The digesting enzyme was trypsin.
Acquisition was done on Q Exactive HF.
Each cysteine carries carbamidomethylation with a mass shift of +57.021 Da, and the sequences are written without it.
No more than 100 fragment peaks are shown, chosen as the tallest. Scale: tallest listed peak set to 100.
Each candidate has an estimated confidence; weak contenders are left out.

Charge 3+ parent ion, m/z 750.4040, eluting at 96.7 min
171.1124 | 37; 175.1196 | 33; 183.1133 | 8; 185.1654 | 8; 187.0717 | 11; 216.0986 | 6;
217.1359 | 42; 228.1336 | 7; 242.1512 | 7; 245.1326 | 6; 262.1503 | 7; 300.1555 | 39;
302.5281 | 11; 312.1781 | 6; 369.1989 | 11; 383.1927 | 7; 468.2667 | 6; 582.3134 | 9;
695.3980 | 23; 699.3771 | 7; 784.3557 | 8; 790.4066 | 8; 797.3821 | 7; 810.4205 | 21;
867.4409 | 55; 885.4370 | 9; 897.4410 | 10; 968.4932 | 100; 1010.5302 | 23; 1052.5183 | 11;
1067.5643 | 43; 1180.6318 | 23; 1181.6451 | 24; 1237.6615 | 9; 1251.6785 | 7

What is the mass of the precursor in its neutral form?
2248.190 Da, the result of (m/z minus 1.00728) times 3.

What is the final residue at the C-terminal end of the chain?
It is arginine (R).

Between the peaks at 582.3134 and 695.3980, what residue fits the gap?
Taking the difference yields 113.0846, in agreement with leucine or isoleucine (L/I), residue mass 113.0841.

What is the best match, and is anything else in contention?
LGELNTEGALALVTGDLNVGHR
Estimated confidence: 99%

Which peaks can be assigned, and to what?
968.49 [y9], 867.44 [y8], 1067.56 [y10], 300.16 [b3], 171.11 [b2], 175.12 [y1], 1181.65 [y11+i], 1180.63 [y11], 695.40 [y6], 810.42 [y7], 369.20 [y3], 1052.52 [b11-NH3], 187.07 [int GE], 582.31 [y5], 885.44 [b9], 1251.68 [y12], 242.15 [int GAL], 228.13 [int LN], 312.18 [y2], 468.27 [y4], 216.10 [int NT]

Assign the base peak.
The annotation at m/z 968.4932 is y9, which stands for the last 9 residues (TGDLNVGHR), charge 1+.

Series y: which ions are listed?
y1, y2, y3, y4, y5, y6, y7, y8, y9, y10, y11 and y12.

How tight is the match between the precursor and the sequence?
m/z (calc) = 750.4010; error = +4.0 ppm.

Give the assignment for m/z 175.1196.
m/z 175.1196 corresponds to y1, i.e. the last residue (R), charge 1+.